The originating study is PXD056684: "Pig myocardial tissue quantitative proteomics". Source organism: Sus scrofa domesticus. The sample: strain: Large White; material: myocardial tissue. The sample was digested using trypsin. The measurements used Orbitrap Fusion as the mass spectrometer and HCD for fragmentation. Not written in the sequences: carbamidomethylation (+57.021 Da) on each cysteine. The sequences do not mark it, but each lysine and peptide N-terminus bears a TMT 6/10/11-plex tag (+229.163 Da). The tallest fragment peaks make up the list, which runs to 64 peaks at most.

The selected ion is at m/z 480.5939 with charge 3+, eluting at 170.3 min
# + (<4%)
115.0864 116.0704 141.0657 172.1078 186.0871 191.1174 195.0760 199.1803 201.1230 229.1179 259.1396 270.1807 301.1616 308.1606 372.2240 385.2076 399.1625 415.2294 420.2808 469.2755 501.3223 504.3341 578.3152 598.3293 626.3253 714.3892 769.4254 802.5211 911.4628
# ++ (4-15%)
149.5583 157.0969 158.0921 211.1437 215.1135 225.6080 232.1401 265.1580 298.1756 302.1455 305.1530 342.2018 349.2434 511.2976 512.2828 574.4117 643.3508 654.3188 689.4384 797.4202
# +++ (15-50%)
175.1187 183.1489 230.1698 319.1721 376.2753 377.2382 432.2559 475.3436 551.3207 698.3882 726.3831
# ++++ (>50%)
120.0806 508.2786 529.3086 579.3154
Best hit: FMAFANPLSGR (confidence 99%)
Elemental formula: C63[13C]4H103N16[15N]O16S | Intensity explained: 78% | Precursor neutral mass: 1438.760 Da | Residues whose order the peaks leave open: none
Peaks accounted for:
- 579.3154: b3+
- 120.0806: immonium F
- 508.2786: b2+
- 529.3086: y5+
- 726.3831: b4+
- 377.2382: b1+
- 319.1721: y3+
- 230.1698: tag ion
- 432.2559: y4+
- 183.1489: int. PL-CO
- 551.3207: a3+
- 698.3882: a4+
- 175.1187: y1+
- 265.1580: y5++
- 158.0921: y1-NH3+
- 302.1455: y3-NH3+
- 797.4202: b5+
- 349.2434: a1+
- 643.3508: y6+
- 512.2828: y5-NH3+
- 211.1437: int. PL
- 232.1401: y2+
- 215.1135: y2-NH3+
- 511.2976: y5-H2O+
- 298.1756: int. PLS
- 911.4628: b6+
- 714.3892: y7+
- 626.3253: y6-NH3+
- 186.0871: int. AN
- 769.4254: a5+
- 301.1616: y3-H2O+
- 201.1230: int. LS
- 415.2294: y4-NH3+